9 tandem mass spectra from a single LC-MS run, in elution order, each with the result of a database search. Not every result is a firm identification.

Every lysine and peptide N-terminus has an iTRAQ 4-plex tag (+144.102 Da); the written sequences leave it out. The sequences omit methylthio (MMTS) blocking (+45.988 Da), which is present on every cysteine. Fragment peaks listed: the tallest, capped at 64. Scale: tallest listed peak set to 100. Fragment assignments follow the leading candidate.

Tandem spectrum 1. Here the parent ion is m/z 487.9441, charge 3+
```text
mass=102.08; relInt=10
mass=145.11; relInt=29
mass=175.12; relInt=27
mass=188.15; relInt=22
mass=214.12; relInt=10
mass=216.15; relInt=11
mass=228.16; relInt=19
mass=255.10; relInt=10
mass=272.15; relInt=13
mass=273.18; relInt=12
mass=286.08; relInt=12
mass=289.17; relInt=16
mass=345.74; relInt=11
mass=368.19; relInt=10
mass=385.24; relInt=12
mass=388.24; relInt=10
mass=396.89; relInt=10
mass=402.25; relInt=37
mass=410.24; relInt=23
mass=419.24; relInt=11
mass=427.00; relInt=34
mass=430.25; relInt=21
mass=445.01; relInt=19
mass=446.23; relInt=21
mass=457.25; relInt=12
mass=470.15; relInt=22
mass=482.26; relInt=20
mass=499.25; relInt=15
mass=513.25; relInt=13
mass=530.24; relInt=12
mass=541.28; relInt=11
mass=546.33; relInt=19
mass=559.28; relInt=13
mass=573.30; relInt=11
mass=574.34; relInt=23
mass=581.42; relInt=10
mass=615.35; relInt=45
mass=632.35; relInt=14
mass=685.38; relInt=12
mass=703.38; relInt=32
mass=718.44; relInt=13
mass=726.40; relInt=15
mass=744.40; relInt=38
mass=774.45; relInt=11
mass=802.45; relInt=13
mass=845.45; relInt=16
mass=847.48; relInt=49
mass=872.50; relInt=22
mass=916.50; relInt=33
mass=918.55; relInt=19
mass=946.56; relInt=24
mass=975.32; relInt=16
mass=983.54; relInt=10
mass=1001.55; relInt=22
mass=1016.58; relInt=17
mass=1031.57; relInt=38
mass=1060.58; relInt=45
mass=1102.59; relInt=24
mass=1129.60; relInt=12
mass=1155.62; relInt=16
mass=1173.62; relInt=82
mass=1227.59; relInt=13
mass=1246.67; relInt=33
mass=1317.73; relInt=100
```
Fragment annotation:
mz,ion
175.12,y1+
402.25,y3+
615.35,y5+
744.40,y6+
1016.58,y7+
1246.67,y9+
718.44,b4+
847.48,b5+
946.56,b6+
1060.58,b7+
726.40,y6-H2O+
188.15,a1+
918.55,a6+
482.26,prec-NH3+++
Proposed peptide: ATEKEVNINR
Confidence: confident, 99%
Protein match: Translation initiation factor IF-3 (infC, B7J7S9)
Residues: 2-11
Residues whose order the peaks leave open: T2-E3, I8-N9

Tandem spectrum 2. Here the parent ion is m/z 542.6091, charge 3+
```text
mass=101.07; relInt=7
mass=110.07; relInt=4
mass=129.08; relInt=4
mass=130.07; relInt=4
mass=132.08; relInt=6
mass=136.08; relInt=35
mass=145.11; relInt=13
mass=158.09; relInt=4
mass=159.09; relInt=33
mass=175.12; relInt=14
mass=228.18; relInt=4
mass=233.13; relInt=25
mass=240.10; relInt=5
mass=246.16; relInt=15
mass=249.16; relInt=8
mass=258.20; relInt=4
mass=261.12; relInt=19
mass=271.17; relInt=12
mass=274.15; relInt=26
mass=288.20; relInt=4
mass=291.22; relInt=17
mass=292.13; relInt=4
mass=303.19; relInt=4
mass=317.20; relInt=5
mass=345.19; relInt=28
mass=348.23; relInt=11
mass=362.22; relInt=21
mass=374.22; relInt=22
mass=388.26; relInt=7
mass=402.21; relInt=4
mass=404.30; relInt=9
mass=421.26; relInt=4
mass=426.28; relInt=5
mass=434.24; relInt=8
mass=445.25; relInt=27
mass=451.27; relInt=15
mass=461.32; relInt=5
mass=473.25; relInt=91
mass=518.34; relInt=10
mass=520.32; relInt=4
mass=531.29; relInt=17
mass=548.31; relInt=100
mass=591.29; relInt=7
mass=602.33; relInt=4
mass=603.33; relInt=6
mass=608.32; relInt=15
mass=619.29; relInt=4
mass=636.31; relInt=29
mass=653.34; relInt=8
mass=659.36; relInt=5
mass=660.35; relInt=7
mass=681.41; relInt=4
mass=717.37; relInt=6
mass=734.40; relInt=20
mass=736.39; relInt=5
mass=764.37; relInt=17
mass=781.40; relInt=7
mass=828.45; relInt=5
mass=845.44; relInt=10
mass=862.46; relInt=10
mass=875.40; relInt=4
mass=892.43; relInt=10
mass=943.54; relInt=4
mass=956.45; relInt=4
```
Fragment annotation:
mz,ion
175.12,y1+
288.20,y2+
451.27,y3+
548.31,y4+
734.40,y5+
862.46,y6+
274.15,b1+
345.19,b2+
473.25,b3+
636.31,b4+
764.37,b5+
892.43,b6+
158.09,y1-NH3+
271.17,y2-NH3+
434.24,y3-NH3+
531.29,y4-NH3+
717.37,y5-NH3+
845.44,y6-NH3+
619.29,b4-NH3+
875.40,b6-NH3+
246.16,a1+
317.20,a2+
445.25,a3+
608.32,a4+
292.13,internal-QY
101.07,imm(Q)
136.08,imm(Y)
159.09,imm(W)
145.11,tag ion
Proposed peptide: EAQYQQWPYIR
Confidence: confident, 99%
Protein match: Uncharacterized protein (DN052_07885, A0A2W1K320)
Residues: 111-121
Residues whose order the peaks leave open: none

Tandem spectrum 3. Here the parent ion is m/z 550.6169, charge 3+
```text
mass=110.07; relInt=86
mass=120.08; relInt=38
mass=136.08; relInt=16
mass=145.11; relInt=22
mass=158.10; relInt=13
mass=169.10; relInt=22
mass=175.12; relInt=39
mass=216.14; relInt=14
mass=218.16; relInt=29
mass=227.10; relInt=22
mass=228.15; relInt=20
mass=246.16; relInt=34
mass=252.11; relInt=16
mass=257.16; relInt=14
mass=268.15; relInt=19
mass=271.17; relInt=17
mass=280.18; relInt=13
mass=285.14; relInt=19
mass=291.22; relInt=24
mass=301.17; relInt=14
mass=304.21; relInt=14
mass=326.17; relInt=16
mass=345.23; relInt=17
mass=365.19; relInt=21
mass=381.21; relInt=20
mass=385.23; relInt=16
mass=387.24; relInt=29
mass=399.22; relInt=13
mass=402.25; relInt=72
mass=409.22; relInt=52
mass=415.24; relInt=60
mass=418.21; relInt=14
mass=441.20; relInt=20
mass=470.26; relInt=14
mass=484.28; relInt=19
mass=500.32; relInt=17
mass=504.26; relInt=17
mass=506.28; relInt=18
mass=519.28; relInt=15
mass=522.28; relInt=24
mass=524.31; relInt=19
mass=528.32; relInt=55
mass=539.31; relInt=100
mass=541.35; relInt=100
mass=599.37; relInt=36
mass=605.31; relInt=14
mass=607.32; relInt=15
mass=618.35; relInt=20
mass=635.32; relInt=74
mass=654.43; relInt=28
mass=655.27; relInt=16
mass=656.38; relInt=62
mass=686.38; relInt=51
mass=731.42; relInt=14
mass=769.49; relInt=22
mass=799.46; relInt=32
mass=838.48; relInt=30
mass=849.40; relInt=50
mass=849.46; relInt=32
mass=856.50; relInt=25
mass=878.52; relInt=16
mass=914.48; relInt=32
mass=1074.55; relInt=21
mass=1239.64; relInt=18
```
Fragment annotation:
mz,ion
175.12,y1+
418.21,y3+
618.35,y5+
731.42,y6+
605.31,b4+
120.08,imm(F)
Proposed peptide: FSPEQGELVTGWR
Confidence: probable, 90%
Protein match: Outer membrane protein assembly factor BamC (DN052_08340, A0A2W1K378)
Residues: 141-153
Residues whose order the peaks leave open: F1-E4, Q5-E7, V9-T10, G11-W12

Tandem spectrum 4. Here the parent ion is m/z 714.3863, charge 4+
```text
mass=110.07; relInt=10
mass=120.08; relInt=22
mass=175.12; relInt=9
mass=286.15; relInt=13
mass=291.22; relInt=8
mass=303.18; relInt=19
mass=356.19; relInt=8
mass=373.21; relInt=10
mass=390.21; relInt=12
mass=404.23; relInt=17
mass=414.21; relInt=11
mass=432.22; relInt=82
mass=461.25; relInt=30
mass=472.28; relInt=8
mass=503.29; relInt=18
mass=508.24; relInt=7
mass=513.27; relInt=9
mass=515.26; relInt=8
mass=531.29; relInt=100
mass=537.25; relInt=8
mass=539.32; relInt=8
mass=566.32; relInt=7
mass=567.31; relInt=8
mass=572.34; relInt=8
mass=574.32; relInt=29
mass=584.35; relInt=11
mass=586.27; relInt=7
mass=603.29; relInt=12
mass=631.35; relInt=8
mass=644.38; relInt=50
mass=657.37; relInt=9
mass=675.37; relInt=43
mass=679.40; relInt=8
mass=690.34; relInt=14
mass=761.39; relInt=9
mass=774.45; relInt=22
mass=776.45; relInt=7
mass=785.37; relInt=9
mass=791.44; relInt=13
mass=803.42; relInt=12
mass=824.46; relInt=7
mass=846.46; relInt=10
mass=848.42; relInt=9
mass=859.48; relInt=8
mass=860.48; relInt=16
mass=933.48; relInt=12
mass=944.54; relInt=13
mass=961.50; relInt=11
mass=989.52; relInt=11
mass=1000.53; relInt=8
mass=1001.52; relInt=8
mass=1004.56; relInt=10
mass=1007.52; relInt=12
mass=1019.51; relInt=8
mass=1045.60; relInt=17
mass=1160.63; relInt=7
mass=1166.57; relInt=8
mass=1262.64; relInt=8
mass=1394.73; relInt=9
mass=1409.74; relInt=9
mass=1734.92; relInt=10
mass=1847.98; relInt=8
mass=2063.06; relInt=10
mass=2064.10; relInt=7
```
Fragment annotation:
mz,ion
175.12,y1+
390.21,y3+
461.25,y4+
574.32,y5+
675.37,y6+
774.45,y7+
944.54,y9+
1045.60,y10+
1160.63,y11+
1394.73,y13+
824.46,y15++
1734.92,y16+
1847.98,y17+
2064.10,y19+
303.18,b2+
432.22,b3+
531.29,b4+
644.38,b5+
791.44,b6+
1007.52,b8+
286.15,y2-NH3+
657.37,y6-H2O+
414.21,b3-H2O+
513.27,b4-H2O+
860.48,b7-H2O+
989.52,b8-H2O+
2063.06,b18-H2O+
404.23,a3+
373.21,internal-TLAS
110.07,imm(H)
120.08,imm(F)
Proposed peptide: GTEVIFSELSPRPHDTGLVTLASQR
Confidence: confident, 99%
Protein match: Formate-dependent phosphoribosylglycinamide formyltransferase (purT, A0A2W1K090)
Residues: 272-296
Residues whose order the peaks leave open: G1-T2, S7-E8, P11-R12, P13-H14, G17-L18, S23-Q24

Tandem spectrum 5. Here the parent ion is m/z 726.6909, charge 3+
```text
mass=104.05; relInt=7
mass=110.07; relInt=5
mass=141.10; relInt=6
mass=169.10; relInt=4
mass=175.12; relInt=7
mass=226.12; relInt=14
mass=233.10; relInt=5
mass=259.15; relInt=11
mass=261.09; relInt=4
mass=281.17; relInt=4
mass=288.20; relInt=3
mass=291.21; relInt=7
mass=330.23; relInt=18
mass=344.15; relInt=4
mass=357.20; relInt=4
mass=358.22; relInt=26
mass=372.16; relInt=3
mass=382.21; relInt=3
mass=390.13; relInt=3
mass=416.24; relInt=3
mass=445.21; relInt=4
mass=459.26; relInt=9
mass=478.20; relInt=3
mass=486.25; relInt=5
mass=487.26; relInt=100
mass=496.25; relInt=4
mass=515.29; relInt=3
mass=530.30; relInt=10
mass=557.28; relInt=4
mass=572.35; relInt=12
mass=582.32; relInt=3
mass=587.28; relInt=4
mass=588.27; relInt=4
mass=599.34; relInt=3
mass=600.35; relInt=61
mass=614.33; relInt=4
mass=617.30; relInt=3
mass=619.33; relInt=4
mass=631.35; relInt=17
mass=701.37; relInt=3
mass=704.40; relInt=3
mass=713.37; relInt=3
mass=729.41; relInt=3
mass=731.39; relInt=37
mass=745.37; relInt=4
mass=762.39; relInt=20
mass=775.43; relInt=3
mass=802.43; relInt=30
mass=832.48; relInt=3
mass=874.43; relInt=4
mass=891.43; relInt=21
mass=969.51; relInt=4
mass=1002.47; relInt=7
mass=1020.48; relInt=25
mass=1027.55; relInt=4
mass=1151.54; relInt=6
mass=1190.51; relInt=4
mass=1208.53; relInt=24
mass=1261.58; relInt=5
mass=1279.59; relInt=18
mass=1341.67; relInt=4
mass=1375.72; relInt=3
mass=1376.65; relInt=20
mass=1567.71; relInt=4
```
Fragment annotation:
mz,ion
175.12,y1+
288.20,y2+
530.30,y4+
631.35,y5+
762.39,y6+
891.43,y7+
1020.48,y8+
1208.53,y10+
1279.59,y11+
1376.65,y12+
259.15,b2+
358.22,b3+
487.26,b4+
600.35,b5+
731.39,b6+
802.43,b7+
1027.55,b10+
614.33,y5-NH3+
745.37,y6-NH3+
1002.47,y8-H2O+
1261.58,y11-H2O+
713.37,b6-H2O+
330.23,a3+
572.35,a5+
141.10,internal-AP-CO
169.10,internal-AP
226.12,internal-PAG
233.10,internal-MT
261.09,internal-ME
390.13,internal-MEE
104.05,imm(M)
Proposed peptide: GGVEIMAPAGMEEMTNQLR
Confidence: confident, 99%
Protein match: ATP-dependent protease ATPase subunit HslU (hslU, B5ENS6)
Residues: 178-196
Residues whose order the peaks leave open: G1-G2, N16-Q17

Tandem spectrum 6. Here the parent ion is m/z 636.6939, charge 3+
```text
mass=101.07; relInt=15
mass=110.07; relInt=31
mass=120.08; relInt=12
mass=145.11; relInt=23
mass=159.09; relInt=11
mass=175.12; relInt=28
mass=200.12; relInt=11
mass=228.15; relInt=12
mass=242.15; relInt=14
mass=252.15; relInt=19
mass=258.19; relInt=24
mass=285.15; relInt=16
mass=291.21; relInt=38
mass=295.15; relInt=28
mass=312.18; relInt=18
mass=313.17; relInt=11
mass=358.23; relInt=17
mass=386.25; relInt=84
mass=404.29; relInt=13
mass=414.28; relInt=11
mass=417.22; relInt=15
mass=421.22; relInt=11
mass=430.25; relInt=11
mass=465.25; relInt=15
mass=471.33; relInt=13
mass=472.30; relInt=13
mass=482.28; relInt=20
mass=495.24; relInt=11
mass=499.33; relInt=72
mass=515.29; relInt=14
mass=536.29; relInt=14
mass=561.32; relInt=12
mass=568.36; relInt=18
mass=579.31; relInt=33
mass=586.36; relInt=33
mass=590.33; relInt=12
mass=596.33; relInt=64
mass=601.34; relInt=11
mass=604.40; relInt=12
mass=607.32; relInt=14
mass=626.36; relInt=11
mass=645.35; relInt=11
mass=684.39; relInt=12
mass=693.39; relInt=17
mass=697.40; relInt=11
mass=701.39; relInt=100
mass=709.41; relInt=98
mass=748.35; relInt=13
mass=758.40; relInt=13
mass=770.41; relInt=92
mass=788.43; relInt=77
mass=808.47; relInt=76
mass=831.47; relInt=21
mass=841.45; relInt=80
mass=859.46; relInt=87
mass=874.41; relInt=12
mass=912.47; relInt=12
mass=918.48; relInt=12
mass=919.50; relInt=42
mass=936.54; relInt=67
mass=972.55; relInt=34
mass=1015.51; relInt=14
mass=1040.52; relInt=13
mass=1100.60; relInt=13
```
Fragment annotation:
mz,ion
175.12,y1+
312.18,y2+
482.28,y4+
596.33,y5+
709.41,y6+
808.47,y7+
936.54,y8+
258.19,b1+
386.25,b2+
499.33,b3+
586.36,b4+
701.39,b5+
788.43,b6+
859.46,b7+
972.55,b8+
1100.60,b9+
295.15,y2-NH3+
465.25,y4-NH3+
579.31,y5-NH3+
919.50,y8-NH3+
568.36,b4-H2O+
770.41,b6-H2O+
841.45,b7-H2O+
471.33,a3+
242.15,internal-QI
285.15,internal-LNG
101.07,imm(Q)
110.07,imm(H)
145.11,tag ion
Proposed peptide: LQISDSALQVLNGLHR
Confidence: confident, 99%
Protein match: Poly(A) polymerase I (pcnB, B7JBN1)
Residues: 28-43
Residues whose order the peaks leave open: G13-L14

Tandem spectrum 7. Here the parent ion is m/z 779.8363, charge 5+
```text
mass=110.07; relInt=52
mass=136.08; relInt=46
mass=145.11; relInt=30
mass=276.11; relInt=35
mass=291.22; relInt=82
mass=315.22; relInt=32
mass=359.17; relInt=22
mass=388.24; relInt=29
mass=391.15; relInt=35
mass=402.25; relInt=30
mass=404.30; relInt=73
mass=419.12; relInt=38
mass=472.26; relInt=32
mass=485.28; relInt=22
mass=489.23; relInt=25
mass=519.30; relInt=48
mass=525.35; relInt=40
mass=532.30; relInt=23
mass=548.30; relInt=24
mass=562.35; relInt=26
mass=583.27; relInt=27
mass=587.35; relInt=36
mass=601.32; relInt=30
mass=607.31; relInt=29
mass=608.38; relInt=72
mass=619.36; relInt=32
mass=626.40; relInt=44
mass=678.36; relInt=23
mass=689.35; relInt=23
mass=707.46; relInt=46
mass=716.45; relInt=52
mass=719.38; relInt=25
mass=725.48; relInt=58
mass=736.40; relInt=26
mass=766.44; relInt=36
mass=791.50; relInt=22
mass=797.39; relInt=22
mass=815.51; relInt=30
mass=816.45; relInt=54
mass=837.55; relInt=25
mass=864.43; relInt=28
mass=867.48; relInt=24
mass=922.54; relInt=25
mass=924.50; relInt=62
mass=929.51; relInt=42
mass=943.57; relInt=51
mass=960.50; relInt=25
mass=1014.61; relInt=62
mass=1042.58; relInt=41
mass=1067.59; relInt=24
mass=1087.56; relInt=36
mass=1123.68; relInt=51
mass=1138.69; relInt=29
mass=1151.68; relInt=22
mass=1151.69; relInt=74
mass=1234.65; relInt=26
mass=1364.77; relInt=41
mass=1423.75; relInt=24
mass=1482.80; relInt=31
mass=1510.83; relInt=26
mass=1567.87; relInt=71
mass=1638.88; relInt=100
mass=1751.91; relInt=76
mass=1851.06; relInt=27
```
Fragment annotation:
mz,ion
291.22,y1+
404.30,y2+
1567.87,y11+
716.45,b4+
815.51,b5+
943.57,b6+
1014.61,b7+
1151.68,b8+
1510.83,b11+
1638.88,b12+
1851.06,b14+
867.48,b13-H2O++
1123.68,a8+
110.07,imm(H)
136.08,imm(Y)
145.11,tag ion
Proposed peptide: KGELVQAHPDFQLVISYNPGYQSLMKDLK
Confidence: possible, 45%
Competing matches: KGELVQAHPDFQIVISYNPGYQSLMKDLK (possible, 45%)

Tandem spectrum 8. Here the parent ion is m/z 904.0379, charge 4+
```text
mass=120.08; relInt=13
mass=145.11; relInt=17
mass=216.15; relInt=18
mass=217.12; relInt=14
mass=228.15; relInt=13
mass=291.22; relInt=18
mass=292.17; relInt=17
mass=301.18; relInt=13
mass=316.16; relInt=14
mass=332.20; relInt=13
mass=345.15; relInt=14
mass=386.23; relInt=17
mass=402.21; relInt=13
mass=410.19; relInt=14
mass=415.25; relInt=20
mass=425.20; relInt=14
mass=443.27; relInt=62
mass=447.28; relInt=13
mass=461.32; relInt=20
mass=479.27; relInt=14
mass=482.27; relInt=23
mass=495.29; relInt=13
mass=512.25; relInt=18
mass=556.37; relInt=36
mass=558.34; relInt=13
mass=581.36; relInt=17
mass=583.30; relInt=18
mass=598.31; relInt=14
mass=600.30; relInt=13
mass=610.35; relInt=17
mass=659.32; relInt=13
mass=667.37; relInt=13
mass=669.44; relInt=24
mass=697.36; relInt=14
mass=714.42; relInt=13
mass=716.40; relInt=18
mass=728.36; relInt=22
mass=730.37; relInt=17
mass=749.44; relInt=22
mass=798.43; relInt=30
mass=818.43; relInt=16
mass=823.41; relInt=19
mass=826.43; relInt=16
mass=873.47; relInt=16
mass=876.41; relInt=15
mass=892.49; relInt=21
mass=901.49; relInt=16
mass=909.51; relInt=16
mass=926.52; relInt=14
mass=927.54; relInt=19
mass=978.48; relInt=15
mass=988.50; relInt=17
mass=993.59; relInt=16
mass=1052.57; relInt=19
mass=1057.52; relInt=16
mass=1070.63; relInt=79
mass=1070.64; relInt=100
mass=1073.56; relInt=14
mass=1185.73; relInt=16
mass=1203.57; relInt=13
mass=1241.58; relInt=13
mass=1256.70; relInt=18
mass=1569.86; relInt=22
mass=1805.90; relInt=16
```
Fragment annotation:
mz,ion
291.22,y1+
461.32,y3+
1070.64,y8+
1256.70,y10+
892.49,y15++
216.15,b1+
443.27,b3+
669.44,b5+
558.34,y4-H2O+
1052.57,b9-NH3+
120.08,imm(F)
Proposed peptide: AVQLLQQSGVKELFTVDVLADPQIRDGIK
Confidence: probable, 90%
Protein match: Glutaredoxin (grxD, A0A2W1KNS4)
Residues: 36-64
Residues whose order the peaks leave open: V2-Q3, Q6-F14, T15-L19, A20-D21, P22-D26, G27-I28

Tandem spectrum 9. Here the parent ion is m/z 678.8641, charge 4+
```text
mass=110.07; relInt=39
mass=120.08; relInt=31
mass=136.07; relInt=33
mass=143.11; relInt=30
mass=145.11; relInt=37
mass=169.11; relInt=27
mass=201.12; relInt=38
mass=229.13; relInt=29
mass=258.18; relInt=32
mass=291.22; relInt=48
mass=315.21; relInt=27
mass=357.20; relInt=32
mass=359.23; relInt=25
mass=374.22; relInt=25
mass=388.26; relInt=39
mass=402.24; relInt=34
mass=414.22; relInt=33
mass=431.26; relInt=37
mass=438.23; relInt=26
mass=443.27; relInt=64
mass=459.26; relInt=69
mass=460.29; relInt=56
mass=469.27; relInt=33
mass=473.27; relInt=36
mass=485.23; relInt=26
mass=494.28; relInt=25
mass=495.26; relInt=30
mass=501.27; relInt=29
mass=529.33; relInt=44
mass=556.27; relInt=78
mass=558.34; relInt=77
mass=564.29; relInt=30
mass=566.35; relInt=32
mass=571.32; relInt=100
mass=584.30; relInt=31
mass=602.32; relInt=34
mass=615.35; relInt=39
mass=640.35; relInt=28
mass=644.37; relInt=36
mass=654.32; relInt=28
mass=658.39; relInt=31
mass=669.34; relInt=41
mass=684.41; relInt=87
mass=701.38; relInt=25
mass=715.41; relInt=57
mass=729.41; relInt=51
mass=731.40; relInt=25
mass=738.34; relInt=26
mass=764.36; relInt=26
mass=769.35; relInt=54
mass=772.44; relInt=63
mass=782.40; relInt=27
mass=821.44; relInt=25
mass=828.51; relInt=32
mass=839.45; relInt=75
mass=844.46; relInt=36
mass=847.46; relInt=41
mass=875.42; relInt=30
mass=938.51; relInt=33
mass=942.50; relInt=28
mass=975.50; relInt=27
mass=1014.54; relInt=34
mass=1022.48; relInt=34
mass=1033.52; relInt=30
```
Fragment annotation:
mz,ion
556.27,y4+
669.34,y5+
839.45,y7+
938.51,y8+
443.27,b3+
571.32,b4+
684.41,b5+
821.44,y7-H2O+
136.07,imm(Y)
145.11,tag ion
Proposed peptide: VAQQLYEGINIGNETVGLISYMR
Confidence: probable, 90%
Protein match: DNA topoisomerase 1 (topA, A0A179B7D9)
Residues: 288-310
Residues whose order the peaks leave open: V1-Q3, Y6-T15, G17-L18, S20-R23

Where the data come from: The biological material was derived from Acidithiobacillus ferrooxidans ATCC 53993. Cells washed, sonicated; proteins precipitated, reduced (TCEP), alkylated (MMTS), trypsin-digested, iTRAQ 4-plex labelled (114 control, 115 adapted 100 mM CdSO4, 116 75 mM CdSO4 shock), pooled; nanoLC C18 250 min gradient, TripleTOF 5600 IDA. Recorded for this sample: strain: ATCC 53993; material: cells; itraq mix: control (114), adapted to 100 mM CdSO4 (115), 60 min shock in 75 mM CdSO4 (116). Cleavage enzyme: trypsin. The experiment used TripleTOF 5600 as its mass spectrometer.